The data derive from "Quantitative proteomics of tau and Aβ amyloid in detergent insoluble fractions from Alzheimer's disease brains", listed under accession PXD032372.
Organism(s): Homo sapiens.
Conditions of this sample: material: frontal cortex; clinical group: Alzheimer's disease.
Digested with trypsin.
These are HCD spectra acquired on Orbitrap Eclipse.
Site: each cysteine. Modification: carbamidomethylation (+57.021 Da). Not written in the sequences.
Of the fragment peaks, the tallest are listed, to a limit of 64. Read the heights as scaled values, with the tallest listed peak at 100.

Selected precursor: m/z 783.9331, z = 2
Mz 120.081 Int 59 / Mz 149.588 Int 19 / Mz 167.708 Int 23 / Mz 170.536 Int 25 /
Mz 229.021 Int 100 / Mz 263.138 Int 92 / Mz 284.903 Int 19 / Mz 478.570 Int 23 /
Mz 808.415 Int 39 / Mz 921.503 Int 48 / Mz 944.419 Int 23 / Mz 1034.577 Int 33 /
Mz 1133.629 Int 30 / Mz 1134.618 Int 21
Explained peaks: 263.138 = y2, 808.415 = b7, 921.503 = b8, 1034.577 = b9, 120.081 = imm. F
Top hit: HLDLSELILVGNPF - 90%
Modifications: none | Formula: C73H115N17O21 | Error: +4.0 ppm | Intensity explained: 49% | Bond coverage: 4 of 13 | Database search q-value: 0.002 | Protein: BDNF/NT-3 growth factors receptor (NTRK2, Q16620) | Protein's organism: Homo sapiens | Neutral mass: 1565.852 Da | Specificity: one end was not made by the enzyme